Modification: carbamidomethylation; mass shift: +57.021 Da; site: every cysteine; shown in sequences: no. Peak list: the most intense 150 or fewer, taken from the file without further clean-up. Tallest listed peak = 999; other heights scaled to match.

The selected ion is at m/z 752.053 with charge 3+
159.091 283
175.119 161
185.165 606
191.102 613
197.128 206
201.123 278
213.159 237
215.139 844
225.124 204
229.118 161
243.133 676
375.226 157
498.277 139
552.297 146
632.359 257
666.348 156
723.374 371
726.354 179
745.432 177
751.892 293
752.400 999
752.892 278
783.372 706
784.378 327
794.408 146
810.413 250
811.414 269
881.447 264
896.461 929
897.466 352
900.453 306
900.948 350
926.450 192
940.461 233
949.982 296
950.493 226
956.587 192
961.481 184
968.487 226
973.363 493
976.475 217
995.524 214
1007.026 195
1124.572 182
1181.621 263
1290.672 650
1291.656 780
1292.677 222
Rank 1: VIHDNFGIVEGLM(+15.99)TTVHAITA [probable, 90%]
Modifications: oxidation on M13 | Explained intensity: 30% | Specificity: one end was not made by the enzyme
Peaks accounted for:
185.165,a2
191.102,y2
213.159,b2
375.226,y4
498.277,b9^2+
726.354,b6
783.372,b7
784.378,b7 iso1
896.461,b8
897.466,b8 iso1
940.461,b17^2+
995.524,b9
1124.572,b10

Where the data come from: Derived from Cricetulus griseus. The sample: strain: CHO-K1 (monoclonal antibody producing); material: cells; medium: SFM-II; treatment: temperature shift to 31 °C. Enzyme: trypsin. The mass spectrometer used was Orbitrap Eclipse, with HCD as the fragmentation method.